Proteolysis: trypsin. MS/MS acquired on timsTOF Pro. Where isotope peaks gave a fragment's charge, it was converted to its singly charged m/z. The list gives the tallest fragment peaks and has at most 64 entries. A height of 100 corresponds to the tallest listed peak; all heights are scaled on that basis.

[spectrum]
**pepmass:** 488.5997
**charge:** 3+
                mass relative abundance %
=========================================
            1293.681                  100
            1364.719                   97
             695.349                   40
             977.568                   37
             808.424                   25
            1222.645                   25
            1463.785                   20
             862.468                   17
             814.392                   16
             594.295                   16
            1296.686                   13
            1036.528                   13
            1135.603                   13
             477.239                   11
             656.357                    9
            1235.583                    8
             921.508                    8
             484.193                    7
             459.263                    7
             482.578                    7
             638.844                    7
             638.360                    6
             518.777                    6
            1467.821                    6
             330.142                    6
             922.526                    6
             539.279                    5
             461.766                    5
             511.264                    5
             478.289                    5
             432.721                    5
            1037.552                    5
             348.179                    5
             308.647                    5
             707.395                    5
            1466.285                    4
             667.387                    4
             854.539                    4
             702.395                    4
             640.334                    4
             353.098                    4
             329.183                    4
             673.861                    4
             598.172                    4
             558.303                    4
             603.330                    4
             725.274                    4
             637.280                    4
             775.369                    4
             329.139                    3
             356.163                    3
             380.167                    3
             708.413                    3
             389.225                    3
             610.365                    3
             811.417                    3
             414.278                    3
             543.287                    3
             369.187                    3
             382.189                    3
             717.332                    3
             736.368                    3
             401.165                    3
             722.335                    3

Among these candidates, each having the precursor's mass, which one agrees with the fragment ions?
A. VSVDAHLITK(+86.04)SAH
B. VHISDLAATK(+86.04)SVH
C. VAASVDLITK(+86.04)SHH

VAASVDLITK(+86.04)SHH, listed as C.

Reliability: 90%
Assigned peaks: 329.18 [b4]; 348.18 [y5++]; 380.17 [y3]; 518.78 [y8++]; 543.29 [b6]; 594.30 [y4]; 638.36 [b7-H2O]; 656.36 [b7]; 673.86 [y12-H2O++]; 695.35 [y5]; 808.42 [y6]; 921.51 [y7]; 1036.53 [y8]; 1135.60 [y9]; 1222.65 [y10]; 1293.68 [y11]; 1364.72 [y12]; 1463.79 [precursor]